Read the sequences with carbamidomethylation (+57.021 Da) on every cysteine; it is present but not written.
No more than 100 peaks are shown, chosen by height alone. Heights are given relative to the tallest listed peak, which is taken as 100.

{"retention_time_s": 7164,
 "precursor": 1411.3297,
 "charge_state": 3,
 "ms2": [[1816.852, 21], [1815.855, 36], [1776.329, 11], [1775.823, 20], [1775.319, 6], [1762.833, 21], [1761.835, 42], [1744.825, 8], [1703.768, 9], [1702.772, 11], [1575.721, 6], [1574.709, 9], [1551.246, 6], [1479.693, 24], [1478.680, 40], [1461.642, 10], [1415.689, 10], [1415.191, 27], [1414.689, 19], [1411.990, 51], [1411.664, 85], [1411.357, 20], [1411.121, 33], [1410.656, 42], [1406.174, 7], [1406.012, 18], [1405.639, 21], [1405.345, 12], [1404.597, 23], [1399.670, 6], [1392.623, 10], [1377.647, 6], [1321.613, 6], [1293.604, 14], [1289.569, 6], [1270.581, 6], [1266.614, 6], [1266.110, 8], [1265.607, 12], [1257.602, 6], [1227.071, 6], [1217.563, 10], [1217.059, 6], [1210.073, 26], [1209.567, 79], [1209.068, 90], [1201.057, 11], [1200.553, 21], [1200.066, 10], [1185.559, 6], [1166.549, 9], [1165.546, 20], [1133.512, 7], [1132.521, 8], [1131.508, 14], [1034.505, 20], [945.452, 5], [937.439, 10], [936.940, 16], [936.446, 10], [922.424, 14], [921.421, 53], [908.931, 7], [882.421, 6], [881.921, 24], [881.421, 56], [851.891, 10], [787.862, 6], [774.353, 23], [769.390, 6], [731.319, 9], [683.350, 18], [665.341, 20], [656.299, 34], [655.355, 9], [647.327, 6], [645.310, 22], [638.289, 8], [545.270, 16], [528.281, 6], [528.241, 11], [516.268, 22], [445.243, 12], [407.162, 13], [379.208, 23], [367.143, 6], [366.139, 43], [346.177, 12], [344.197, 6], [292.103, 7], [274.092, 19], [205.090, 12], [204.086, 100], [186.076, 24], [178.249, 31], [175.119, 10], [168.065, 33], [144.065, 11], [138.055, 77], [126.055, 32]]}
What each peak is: 175.119 y1, 379.208 y3, 516.268 y4, 645.310 y5, 774.353 y6, 921.421 y7, 1034.505 y8, 1165.546 y9, 1293.604 y10, 1478.680 y12, 1761.835 y15, 881.421 y15(2+), 945.452 y16(2+), 1209.068 y22(2+), 1265.607 y23(2+), 1414.689 y26(2+), 1551.246 y29(2+), 1775.319 y33(2+), 346.177 b3, 445.243 b4, 683.350 b6, 1131.508 b10, 1289.569 b12, 1404.597 b13, 1461.642 b14, 731.319 b14(2+), 1574.709 b15, 787.862 b15(2+), 1702.772 b16, 851.891 b16(2+), 1815.855 b17, 1377.647 b27(2+), 1406.174 b28(2+), 1744.825 y15-17, 936.446 y16-18(2+), 936.940 y16-17(2+), 1200.066 y22-18(2+), 1200.553 y22-17(2+), 528.281 b5-18, 665.341 b6-18, 1227.071 b24-18(2+), 655.355 a6, 1405.639 p-17(3+), 344.197 int. PFV, 528.241 int. PGTSGQ, 881.921 y15(2+) 13C, 882.421 y15(2+) 13C2, 922.424 y7 13C, 937.439 y16-17(2+) 13C, 1132.521 b10 13C, 1166.549 y9 13C, 1201.057 y22-17(2+) 13C, 1209.567 y22(2+) 13C, 1210.073 y22(2+) 13C2, 1266.110 y23(2+) 13C, 1266.614 y23(2+) 13C2, 1415.191 y26(2+) 13C, 1415.689 y26(2+) 13C2, 1479.693 y12 13C, 1575.721 b15 13C, 1703.768 b16 13C, 1762.833 y15 13C, 1775.823 y33(2+) 13C, 1776.329 y33(2+) 13C2, 1816.852 b17 13C
Leading candidate: TPFVTHP[Oxidation]GYDTGN[Deamidated]GIQLPGTSGQQPSVGQQMIFEEHGFR (confidence 99%)
Mods: oxidation on P7 and deamidation on N13
Molecular formula: C186H275N51O61S
Error: -0.8 ppm
Intensity explained: 59%
Taxon: Homo sapiens
Neutral mass: 4230.967 Da

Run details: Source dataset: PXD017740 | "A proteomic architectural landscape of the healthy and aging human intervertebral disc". Species of origin: Homo sapiens. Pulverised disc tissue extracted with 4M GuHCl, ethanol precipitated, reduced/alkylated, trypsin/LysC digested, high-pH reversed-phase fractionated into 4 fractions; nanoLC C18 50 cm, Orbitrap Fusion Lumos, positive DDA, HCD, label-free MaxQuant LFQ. Sample details: material: intervertebral disc; extract: 4M guanidine hydrochloride extract, tryptic peptides; fraction: high pH reversed-phase fraction 2. The protein sample was treated with trypsin for digestion. Spectra were recorded on Orbitrap Fusion Lumos using HCD fragmentation.